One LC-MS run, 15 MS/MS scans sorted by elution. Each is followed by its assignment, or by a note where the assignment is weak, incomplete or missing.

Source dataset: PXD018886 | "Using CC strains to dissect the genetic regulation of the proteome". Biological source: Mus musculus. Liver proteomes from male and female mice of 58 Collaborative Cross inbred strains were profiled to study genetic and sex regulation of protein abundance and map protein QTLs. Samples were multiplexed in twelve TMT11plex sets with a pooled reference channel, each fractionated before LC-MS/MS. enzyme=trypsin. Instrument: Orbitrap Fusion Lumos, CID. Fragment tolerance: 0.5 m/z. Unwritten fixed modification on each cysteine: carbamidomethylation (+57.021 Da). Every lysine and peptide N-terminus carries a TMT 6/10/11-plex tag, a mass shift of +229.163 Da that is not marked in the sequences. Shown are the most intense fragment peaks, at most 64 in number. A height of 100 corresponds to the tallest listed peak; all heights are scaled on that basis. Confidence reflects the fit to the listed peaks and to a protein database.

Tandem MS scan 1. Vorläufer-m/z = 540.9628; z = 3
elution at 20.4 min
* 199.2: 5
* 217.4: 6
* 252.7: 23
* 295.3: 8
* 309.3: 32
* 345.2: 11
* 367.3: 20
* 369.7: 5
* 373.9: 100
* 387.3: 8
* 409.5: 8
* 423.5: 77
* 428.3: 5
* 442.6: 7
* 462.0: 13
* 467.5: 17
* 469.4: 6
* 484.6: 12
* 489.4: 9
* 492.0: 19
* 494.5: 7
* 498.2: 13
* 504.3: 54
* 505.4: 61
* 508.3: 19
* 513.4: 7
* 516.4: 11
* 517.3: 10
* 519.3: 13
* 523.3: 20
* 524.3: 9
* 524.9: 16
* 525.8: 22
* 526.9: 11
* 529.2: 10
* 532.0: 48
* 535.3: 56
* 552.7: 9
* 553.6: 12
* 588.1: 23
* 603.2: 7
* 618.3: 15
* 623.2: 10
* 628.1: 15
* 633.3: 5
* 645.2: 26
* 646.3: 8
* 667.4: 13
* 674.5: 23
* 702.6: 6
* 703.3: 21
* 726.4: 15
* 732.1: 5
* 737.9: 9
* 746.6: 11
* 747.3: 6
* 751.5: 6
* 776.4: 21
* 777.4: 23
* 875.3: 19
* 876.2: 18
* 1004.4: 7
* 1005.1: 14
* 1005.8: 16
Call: HHLEVMEELVR (confidence 0.99)
Error: +0.6 ppm | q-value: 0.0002
Peak labels:
mz,ion
252.7,b2++
309.3,b3++
367.3,b1
373.9,b4++
387.3,y3
423.5,b5++
504.3,b2
516.4,y4
535.3,precursor-H2O+++
553.6,b7++
618.3,b8++
628.1,y10++
645.2,y5
646.3,y5 isotope
674.5,b9++
746.6,b4
776.4,y6
1004.4,y8

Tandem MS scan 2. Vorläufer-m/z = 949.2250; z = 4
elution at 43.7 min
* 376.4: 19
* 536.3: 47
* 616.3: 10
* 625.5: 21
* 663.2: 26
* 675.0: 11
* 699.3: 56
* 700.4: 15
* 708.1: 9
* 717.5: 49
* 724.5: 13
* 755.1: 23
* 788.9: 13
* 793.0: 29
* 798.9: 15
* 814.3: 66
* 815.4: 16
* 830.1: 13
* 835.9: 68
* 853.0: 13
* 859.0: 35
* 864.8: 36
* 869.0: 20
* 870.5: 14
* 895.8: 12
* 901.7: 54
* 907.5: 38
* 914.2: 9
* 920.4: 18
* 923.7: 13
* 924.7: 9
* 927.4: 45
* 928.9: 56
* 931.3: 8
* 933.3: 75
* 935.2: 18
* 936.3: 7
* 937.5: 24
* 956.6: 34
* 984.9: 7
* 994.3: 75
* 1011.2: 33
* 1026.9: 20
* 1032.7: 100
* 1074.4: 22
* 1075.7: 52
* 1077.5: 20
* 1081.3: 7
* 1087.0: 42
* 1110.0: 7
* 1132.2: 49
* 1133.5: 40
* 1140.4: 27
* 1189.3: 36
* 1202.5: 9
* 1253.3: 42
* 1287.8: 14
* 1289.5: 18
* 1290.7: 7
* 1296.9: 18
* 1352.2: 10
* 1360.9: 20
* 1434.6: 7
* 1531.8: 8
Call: YKPVCNQVECHLYLNQSQM(+15.99)LDYCK (confidence 0.99)
Error: +0.1 ppm | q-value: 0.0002
Peak labels:
mz,ion
536.3,y2
663.2,b12+++
675.0,b7++
699.3,y3
700.4,y3 isotope
717.5,b13+++
724.5,b8++
755.1,b14+++
788.9,b9++
793.0,b15+++
814.3,y4
815.4,y4 isotope
835.9,b16+++
859.0,y18+++
864.8,b17+++
869.0,b10++
907.5,b18+++
927.4,y5
937.5,b11++
956.6,b19+++
984.9,b12-H2O++
994.3,b12++ or b20+++
1032.7,b21+++
1074.4,y6
1075.7,b13++
1087.0,b22+++
1110.0,y15++
1132.2,b14++
1140.4,b23+++
1189.3,b15++
1202.5,y7
1253.3,b16++
1287.8,y18++ or b17-H2O++
1289.5,y8
1290.7,y8 isotope
1296.9,b17++
1360.9,b18++
1434.6,b19++
1531.8,y10

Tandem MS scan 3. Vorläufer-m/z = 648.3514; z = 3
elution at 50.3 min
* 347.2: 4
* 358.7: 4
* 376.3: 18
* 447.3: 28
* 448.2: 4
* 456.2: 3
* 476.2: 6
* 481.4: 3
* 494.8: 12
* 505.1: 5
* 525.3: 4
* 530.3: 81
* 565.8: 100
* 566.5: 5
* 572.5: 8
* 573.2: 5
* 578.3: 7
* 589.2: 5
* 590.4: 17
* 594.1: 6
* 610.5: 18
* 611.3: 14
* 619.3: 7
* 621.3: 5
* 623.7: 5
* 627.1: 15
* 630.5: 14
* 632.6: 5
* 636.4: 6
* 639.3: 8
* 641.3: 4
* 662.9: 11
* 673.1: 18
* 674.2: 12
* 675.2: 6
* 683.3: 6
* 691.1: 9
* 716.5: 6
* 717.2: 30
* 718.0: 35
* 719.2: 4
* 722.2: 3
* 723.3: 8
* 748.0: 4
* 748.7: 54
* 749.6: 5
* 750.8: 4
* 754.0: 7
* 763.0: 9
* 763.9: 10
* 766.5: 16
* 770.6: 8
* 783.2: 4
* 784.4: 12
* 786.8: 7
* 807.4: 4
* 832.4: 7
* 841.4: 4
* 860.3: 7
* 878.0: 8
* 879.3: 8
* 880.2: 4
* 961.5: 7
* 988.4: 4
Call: LLYNVEMEQM(+15.99)AK (confidence 0.80) / LLYNVEM(+15.99)EQMAK (confidence 0.10)
Peak labels, assuming the first:
mz,ion
376.3,y1
447.3,y2
448.2,y2 isotope
456.2,b2
619.3,b3
662.9,y9++
748.7,b10++
784.4,b11++
832.4,b5
961.5,b6

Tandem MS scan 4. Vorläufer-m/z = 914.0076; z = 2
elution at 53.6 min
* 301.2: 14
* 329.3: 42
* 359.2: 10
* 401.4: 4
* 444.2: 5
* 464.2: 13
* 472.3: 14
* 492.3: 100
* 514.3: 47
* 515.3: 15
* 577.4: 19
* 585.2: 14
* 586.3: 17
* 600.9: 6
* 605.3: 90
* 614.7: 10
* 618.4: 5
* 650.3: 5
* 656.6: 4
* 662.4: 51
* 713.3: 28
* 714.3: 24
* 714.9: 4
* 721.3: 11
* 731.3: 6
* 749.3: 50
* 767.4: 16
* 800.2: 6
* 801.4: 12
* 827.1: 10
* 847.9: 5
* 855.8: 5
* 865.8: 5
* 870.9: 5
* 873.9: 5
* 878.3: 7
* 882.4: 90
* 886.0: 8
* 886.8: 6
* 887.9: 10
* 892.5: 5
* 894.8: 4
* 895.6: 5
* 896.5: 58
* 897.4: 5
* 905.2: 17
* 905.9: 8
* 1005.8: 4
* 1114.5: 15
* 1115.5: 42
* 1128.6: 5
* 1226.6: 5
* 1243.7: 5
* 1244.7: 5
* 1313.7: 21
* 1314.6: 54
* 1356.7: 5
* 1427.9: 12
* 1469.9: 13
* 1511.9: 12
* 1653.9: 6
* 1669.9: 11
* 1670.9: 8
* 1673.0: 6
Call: ELLQPSSTLDIPER (confidence 0.90)
Error: +1.0 ppm | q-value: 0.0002
Peak labels:
mz,ion
359.2,b1
444.2,a2
472.3,b2
514.3,y4
515.3,y4 isotope
585.2,b3
713.3,b4
905.2,precursor-H2O++
1114.5,y10
1313.7,b10

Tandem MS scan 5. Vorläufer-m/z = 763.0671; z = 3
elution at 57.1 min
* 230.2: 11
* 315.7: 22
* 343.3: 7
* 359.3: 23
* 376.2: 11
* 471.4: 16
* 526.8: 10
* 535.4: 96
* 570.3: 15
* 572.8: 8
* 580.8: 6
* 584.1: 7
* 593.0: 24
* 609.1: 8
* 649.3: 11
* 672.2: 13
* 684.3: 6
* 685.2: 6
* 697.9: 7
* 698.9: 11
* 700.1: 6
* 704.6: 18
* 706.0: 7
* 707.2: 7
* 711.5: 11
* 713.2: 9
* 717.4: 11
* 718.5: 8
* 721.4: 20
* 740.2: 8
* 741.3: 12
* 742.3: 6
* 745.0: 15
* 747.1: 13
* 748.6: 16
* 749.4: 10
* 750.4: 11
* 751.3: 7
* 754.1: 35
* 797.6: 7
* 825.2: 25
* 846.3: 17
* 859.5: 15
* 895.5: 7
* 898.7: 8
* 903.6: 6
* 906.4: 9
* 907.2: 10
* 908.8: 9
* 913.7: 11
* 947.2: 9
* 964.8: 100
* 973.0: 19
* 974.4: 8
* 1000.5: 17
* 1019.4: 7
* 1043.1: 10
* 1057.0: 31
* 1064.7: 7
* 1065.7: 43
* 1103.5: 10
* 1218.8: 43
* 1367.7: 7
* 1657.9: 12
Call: IQVFEGAEDNLPDRDALR (confidence 0.99)
Error: -0.5 ppm | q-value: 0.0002
Peak labels:
mz,ion
315.7,y5++
343.3,b1
359.3,y3
471.4,b2
535.4,y9++
570.3,b3
584.1,y10-H2O++
593.0,y10++
649.3,y17+++
717.4,b4
721.4,y13++
846.3,b5
859.5,y15++
898.7,b14-H2O++
903.6,b6
908.8,y16++
964.8,b15++
973.0,y17++
974.4,b7
1000.5,b16++
1057.0,b17++
1103.5,b8
1218.8,b9
1367.7,y12-NH3
1657.9,b13

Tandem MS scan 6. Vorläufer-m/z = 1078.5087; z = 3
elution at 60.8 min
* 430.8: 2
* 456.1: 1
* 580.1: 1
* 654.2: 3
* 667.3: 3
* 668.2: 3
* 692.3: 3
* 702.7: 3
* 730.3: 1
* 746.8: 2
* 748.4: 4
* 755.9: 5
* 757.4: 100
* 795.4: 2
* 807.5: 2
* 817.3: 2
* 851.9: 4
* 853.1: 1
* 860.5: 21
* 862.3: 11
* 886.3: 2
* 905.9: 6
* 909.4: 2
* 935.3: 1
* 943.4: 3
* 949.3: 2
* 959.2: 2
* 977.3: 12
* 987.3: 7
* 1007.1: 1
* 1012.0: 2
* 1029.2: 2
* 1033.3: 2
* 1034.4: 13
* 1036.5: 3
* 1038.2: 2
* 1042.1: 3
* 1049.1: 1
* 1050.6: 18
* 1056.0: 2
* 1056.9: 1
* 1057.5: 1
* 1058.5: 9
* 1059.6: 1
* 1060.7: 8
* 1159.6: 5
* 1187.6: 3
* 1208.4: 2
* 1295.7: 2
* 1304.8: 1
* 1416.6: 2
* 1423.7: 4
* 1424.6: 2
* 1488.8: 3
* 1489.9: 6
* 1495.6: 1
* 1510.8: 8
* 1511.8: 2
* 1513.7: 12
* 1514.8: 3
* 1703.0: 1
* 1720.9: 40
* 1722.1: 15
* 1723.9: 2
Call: YSLVDQTSGDQSPLPPCTPTPPCAEMR (confidence 0.99)
Error: +0.0 ppm | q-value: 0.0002
Peak labels:
mz,ion
748.4,y13-H2O++
755.9,b12++
757.4,y13++
807.5,b5
860.5,y7
862.3,y15++
905.9,y16++
1036.5,b7
1038.2,b17++
1058.5,y9
1059.6,y9 isotope
1159.6,y10
1187.6,b20++
1295.7,b10
1416.6,y12
1423.7,b11
1424.6,b11 isotope
1510.8,b12
1511.8,b12 isotope
1513.7,y13
1514.8,y13 isotope
1720.9,b14
1722.1,b14 isotope
1723.9,y15

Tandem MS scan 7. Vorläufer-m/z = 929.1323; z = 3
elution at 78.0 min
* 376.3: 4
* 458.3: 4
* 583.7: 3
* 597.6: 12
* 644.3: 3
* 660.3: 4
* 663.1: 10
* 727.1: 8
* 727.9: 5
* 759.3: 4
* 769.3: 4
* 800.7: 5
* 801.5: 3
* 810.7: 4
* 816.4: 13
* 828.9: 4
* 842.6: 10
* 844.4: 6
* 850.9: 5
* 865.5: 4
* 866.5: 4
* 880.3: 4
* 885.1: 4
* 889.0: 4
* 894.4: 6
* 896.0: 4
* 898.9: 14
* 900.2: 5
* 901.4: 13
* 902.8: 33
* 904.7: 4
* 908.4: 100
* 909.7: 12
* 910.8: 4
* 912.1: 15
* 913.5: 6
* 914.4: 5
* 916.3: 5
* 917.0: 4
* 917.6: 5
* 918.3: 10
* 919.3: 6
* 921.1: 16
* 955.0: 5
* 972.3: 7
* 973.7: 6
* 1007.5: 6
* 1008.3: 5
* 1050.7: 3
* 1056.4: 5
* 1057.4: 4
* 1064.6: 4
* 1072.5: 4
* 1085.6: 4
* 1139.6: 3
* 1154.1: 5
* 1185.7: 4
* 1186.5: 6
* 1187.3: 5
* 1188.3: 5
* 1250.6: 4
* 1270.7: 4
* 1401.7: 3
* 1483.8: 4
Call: VVQEENQHMQM(+15.99)TIQALQDELR (confidence 0.85) / VVQEENQHM(+15.99)QMTIQALQDELR (confidence 0.10)
Error: +0.5 ppm | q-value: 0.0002
Peak labels, assuming the first:
mz,ion
597.6,b8++
660.3,y5
663.1,b9++
727.1,b10++
844.4,y7
850.9,b12++
865.5,y14++
898.9,b13-NH3++ or b13-H2O++
972.3,y8
1056.4,b7
1085.6,y9
1186.5,y10

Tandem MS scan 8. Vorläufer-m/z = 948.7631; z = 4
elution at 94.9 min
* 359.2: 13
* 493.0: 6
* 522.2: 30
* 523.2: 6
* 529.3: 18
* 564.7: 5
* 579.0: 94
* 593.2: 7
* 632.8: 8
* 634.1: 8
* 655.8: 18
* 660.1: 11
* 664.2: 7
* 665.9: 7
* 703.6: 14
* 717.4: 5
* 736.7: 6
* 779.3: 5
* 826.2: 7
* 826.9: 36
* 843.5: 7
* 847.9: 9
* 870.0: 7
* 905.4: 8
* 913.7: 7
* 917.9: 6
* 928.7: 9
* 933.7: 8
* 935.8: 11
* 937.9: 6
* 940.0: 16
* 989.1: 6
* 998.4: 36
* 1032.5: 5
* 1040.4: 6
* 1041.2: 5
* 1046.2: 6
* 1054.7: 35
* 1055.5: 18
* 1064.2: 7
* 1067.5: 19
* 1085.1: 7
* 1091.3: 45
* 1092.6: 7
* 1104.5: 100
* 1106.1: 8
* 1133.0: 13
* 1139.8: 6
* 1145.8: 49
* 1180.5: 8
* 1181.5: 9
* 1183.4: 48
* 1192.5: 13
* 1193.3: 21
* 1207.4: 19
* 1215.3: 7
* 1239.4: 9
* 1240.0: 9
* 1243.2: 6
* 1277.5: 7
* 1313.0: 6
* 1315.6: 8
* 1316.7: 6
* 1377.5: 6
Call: AALSAGKVPPETIDSVIVGNVM(+15.99)QSSSDAAYLAR (confidence 0.99)
Error: +1.4 ppm | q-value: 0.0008
Peak labels:
mz,ion
359.2,y3
522.2,y4
523.2,y4 isotope
529.3,b7++
579.0,b8++
593.2,y5
664.2,y6
779.3,y7
847.9,b13++
989.1,b16-H2O++
998.4,b16++
1040.4,y10
1054.7,b17++
1104.5,b18++
1133.0,b19++
1139.8,b8-NH3
1239.4,b21++
1313.0,b22++
1315.6,y12
1316.7,y12 isotope

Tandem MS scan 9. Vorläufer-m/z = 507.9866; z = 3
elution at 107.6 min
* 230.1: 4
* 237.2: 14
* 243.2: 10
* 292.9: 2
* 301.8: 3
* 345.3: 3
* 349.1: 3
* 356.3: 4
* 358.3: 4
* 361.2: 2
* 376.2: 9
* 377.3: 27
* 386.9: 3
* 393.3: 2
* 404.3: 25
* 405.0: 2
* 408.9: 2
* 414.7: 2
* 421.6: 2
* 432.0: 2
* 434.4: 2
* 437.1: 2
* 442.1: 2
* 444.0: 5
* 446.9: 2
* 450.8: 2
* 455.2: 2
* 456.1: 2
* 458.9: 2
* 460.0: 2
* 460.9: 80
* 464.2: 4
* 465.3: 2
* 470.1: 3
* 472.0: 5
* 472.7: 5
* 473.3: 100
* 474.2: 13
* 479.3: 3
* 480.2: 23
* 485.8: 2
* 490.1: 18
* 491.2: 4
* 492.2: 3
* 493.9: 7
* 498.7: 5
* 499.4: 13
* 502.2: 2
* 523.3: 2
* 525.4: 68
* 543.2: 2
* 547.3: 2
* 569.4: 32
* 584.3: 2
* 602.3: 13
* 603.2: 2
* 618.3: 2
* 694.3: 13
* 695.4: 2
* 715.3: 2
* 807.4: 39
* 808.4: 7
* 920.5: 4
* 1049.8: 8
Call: AFVFILEPK (confidence 0.95)
Error: +0.5 ppm | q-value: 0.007
Peak labels:
mz,ion
237.2,y2++
301.8,y3++
349.1,y4-H2O++
376.2,y1
404.3,b5++
460.9,b6++
473.3,y2
474.2,y2 isotope
479.3,y6-H2O++
525.4,b7++
547.3,b3
602.3,y3
603.2,y3 isotope
694.3,b4
695.4,b4 isotope
715.3,y4
807.4,b5
808.4,b5 isotope
920.5,b6

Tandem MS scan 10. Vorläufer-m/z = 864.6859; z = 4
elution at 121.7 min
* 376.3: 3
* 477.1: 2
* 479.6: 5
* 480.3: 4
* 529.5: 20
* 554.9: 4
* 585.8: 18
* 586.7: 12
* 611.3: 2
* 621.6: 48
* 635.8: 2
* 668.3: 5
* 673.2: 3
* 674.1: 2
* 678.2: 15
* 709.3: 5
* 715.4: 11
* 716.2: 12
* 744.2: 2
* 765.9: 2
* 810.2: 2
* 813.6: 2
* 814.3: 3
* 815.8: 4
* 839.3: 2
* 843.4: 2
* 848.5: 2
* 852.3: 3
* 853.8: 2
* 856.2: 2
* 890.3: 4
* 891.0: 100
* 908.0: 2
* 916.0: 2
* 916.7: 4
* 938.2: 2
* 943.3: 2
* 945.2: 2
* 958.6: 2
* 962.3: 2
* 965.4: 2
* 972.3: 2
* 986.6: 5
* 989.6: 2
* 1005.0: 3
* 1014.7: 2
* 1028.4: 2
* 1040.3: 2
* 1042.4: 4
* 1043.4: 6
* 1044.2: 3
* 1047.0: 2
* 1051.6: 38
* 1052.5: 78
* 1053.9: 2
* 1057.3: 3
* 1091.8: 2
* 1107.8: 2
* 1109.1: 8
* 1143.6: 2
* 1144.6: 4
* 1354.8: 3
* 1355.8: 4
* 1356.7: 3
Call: WVDTQVVLALPYDTPVPGYM(+15.99)NNTVNTM(+15.99)R (confidence 0.90)
Error: +1.2 ppm | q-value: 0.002
Peak labels:
mz,ion
529.5,b7++
585.8,b8++
621.6,b9++
678.2,b10++
715.4,y12++
813.6,y14++
916.0,b14++
958.6,b6
965.4,y8
1051.6,y18++
1143.6,y20++
1354.8,b10

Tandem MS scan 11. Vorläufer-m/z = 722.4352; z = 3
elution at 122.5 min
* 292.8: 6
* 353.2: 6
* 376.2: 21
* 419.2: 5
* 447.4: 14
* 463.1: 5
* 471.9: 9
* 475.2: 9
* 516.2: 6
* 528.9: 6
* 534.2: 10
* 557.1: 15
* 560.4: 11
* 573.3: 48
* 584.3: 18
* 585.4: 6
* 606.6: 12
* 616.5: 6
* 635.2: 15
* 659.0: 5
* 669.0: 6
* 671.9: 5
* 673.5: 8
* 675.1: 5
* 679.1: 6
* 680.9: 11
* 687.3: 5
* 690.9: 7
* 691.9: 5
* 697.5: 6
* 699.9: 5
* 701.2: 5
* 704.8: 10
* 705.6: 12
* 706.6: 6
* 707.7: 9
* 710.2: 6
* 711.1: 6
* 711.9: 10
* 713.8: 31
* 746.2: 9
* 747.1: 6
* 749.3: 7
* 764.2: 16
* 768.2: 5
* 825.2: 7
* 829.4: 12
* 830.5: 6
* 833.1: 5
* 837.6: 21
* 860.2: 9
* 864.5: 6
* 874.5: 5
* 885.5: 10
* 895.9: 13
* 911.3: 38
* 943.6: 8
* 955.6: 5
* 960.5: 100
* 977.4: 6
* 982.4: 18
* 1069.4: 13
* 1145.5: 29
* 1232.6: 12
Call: GLTWAALLGVEGAIHAK (confidence 0.90)
Error: +2.9 ppm | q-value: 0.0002
Peak labels:
mz,ion
292.8,y3++
376.2,y1
447.4,y2
471.9,b7++
557.1,b9++
584.3,y3
585.4,y3 isotope
606.6,b10++
669.0,y11++
687.3,b4
697.5,y4
704.8,y12++
829.4,b6
830.5,b6 isotope
833.1,y14++
860.2,b15++
895.9,b16++

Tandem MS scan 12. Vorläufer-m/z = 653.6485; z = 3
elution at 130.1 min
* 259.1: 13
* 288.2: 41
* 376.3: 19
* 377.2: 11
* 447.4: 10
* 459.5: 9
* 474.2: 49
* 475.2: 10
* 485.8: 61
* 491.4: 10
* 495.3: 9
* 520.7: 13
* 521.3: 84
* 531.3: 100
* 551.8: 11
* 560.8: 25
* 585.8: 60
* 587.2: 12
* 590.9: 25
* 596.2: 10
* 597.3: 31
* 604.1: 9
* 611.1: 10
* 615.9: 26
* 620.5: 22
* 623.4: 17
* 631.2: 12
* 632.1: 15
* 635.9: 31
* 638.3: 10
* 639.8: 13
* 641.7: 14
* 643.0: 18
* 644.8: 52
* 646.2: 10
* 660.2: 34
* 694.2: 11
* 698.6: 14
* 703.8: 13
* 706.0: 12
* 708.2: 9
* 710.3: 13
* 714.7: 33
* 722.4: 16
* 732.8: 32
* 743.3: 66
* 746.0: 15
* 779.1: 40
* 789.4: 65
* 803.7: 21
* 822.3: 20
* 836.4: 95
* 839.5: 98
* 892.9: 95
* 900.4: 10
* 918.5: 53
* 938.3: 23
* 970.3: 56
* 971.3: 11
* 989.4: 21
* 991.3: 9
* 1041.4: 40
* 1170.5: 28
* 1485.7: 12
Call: FFWEMAEEEGWIR (confidence 0.99)
Error: +0.1 ppm | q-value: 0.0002
Peak labels:
mz,ion
288.2,y2
459.5,y7++
474.2,y3
475.2,y3 isotope
495.3,y8++
521.3,b6++
531.3,y4
551.8,y9-H2O++
560.8,y9++
585.8,b7++
660.2,y5
706.0,b9-H2O++
710.3,b3
714.7,b9++
743.3,b10++
789.4,y6
836.4,b11++
839.5,b4
892.9,b12++
918.5,y7
970.3,b5
971.3,b5 isotope
989.4,y8
1041.4,b6
1170.5,b7
1485.7,b10

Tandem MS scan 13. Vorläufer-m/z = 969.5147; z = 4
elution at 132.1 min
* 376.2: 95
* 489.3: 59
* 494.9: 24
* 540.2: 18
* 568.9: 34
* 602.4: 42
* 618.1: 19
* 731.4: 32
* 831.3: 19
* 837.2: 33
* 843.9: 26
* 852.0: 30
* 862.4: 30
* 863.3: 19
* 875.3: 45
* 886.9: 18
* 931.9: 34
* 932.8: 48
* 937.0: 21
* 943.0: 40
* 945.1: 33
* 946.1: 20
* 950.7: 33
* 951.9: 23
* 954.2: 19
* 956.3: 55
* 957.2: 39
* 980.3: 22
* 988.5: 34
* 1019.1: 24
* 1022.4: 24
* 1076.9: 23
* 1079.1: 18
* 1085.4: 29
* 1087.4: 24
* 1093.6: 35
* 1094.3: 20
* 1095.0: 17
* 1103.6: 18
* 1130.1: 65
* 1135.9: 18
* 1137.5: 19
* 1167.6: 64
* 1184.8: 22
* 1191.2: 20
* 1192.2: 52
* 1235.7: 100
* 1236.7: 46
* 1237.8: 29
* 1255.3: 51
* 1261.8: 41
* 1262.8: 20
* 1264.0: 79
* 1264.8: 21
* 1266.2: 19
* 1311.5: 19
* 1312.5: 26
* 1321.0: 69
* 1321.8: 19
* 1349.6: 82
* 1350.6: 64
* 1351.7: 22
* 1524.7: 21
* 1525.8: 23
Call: LALYTACGGVNPQQCLPITLDVGTENEELLK (confidence 0.90)
Error: +0.9 ppm | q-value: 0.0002
Peak labels:
mz,ion
376.2,y1
489.3,y2
540.2,b8++
602.4,y3
731.4,y4
852.0,b14++
862.4,b6
863.3,b6 isotope
931.9,b15++
950.7,y15++
988.5,b16++
1022.4,b7
1087.4,y17++
1093.6,b18++
1103.6,y7
1235.7,b10
1236.7,b10 isotope
1261.8,y9
1262.8,y9 isotope
1264.0,y20++
1321.0,y21++
1349.6,b11
1350.6,b11 isotope

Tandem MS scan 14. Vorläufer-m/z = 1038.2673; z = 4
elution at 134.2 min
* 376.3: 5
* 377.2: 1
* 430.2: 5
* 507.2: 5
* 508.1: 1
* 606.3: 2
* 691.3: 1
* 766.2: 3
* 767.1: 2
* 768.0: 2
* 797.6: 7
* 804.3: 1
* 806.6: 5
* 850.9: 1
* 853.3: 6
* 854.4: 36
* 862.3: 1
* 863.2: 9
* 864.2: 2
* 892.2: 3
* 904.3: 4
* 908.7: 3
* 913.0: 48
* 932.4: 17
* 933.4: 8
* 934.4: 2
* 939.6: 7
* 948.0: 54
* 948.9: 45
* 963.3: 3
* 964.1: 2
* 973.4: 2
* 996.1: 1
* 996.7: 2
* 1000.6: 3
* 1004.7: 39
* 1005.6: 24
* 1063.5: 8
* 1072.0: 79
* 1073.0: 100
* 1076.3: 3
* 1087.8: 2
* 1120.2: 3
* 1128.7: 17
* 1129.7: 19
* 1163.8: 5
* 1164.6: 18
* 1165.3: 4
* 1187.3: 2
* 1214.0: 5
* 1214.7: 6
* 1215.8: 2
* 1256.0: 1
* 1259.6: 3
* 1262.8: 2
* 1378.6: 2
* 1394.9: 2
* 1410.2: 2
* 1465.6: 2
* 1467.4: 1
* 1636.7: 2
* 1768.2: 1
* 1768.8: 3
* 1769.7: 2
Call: SLPYNQPGTCYTLVALPTEDPTAVACTFSCVMK (confidence 0.99)
Error: +1.5 ppm | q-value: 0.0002
Peak labels:
mz,ion
376.3,y1
377.2,y1 isotope
430.2,b2
507.2,y2
508.1,y2 isotope
606.3,y3
766.2,y4
767.1,y4 isotope
804.3,b5
853.3,y5
863.2,b13++
932.4,b6
933.4,b6 isotope
948.0,b15++
1000.6,y6
1004.7,b16++
1072.0,y17++
1128.7,y18++
1214.0,y20++

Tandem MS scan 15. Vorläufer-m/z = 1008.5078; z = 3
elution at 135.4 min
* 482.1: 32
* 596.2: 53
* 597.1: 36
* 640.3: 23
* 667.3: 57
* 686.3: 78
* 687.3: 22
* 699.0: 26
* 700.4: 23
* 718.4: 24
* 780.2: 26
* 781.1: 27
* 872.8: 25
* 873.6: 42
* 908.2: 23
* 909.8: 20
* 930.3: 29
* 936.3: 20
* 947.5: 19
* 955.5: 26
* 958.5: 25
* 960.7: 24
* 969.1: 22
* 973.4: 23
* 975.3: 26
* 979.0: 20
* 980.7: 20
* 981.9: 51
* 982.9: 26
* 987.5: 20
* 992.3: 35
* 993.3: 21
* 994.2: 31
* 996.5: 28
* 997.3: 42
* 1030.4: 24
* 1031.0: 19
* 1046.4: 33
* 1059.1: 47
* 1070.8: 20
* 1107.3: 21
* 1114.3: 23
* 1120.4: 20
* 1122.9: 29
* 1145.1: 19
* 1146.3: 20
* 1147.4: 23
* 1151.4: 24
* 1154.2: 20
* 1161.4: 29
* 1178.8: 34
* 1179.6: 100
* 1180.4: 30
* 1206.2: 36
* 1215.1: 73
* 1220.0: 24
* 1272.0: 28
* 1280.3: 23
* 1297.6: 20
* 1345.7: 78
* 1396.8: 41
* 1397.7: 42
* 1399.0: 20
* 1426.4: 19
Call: LDEVPNLSSLVSNFDQQQLANFCR (confidence 0.90)
Error: -0.2 ppm | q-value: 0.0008
Peak labels:
mz,ion
482.1,y3
596.2,y4
667.3,y5
686.3,b4
687.3,b4 isotope
780.2,y6
994.2,b16++
1179.6,b19++
1215.1,b20++
1297.6,b10
1396.8,b11
1397.7,b11 isotope